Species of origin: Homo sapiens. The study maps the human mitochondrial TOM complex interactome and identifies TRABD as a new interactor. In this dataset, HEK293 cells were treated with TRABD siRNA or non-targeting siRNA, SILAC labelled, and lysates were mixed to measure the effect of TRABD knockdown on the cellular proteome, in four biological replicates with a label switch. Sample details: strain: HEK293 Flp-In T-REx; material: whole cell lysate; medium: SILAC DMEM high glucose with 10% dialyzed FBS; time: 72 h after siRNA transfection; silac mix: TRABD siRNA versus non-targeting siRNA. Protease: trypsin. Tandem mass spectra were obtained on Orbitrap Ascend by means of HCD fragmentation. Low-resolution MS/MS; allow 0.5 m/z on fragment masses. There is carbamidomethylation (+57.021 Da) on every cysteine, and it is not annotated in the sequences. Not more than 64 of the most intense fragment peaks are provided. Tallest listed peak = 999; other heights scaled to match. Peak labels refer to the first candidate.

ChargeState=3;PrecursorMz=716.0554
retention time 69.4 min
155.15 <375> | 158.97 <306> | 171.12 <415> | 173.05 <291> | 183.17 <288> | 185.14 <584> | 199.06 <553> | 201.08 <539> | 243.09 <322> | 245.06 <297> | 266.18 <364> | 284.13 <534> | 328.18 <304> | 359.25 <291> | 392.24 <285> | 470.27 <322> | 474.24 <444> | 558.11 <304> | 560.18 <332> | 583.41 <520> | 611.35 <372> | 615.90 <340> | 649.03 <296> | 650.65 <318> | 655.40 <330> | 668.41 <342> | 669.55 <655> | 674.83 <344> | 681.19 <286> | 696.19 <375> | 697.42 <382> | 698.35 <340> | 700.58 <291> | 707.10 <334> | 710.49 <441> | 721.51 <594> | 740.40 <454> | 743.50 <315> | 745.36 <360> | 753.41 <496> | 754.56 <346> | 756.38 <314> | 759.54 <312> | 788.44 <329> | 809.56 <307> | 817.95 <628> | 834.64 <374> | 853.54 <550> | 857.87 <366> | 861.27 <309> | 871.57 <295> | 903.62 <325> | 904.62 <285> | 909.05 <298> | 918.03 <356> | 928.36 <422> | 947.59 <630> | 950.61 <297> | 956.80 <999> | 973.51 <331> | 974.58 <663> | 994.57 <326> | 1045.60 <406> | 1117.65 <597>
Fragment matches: 171.12 (a2), 185.14 (y1), 199.06 (b2), 284.13 (a3), 615.90 (y11²⁺), 721.51 (y6), 834.64 (y7), 853.54 (y15²⁺), 909.05 (y16-H2O²⁺), 918.03 (y16²⁺), 947.59 (y8), 974.58 (y17²⁺), 1117.65 (y10)
Leading candidate: VVIEACDELGIILAHTNLR(+10), 99%
Molecular formula: C87[13C]6H158N22[15N]4O29S | Theoretical neutral mass: 2145.1491 Da | Mass error: -2.2 ppm | Bond coverage: 9 of 18 | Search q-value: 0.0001 | Protein's organism: Homo sapiens